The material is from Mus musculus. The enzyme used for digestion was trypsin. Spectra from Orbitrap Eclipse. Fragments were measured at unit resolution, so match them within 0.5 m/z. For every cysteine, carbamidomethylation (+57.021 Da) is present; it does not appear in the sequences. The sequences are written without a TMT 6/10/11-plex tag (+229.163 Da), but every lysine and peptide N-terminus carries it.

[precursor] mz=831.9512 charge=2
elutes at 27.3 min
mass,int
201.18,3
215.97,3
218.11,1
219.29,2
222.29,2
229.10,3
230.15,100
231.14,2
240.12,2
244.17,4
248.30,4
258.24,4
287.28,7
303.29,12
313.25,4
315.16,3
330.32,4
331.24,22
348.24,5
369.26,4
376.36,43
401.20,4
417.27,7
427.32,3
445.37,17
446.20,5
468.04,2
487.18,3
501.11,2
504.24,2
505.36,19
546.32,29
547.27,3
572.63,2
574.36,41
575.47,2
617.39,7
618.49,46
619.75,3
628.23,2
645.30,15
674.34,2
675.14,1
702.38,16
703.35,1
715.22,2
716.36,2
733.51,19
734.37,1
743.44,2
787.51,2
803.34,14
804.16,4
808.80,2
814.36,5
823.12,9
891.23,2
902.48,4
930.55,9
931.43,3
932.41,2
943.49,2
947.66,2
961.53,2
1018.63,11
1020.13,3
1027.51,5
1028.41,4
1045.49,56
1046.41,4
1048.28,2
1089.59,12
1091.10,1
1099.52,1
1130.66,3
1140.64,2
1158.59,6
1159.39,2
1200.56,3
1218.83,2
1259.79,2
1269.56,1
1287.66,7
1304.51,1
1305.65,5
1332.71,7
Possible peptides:
1. TNEAGEVDLEK [0.99]
Chemical formula: C65[13C]8H121N15[15N]2O26; Calculated monoisotopic mass: 1661.8878 Da; Share of listed intensity explained: 65%; Residues the ladder does not order: E6-V7
Assigned peaks:
303.29	a1
331.24	b1
376.36	y1
417.27	a2
427.32	b2-H2O
445.37	b2
446.20	b2 isotope
505.36	y2
546.32	a3
574.36	b3
575.47	b3 isotope
617.39	a4
618.49	y3
645.30	b4
702.38	b5
703.35	b5 isotope
733.51	y4
734.37	y4 isotope
814.36	b6-NH3
823.12	prec-H2O^2+
902.48	a7
930.55	b7
931.43	b7 isotope
1018.63	y7
1027.51	b8-H2O
1045.49	b8
1046.41	b8 isotope
1089.59	y8
1130.66	a9
1140.64	b9-H2O
1158.59	b9
1159.39	b9 isotope
1287.66	b10
1332.71	y10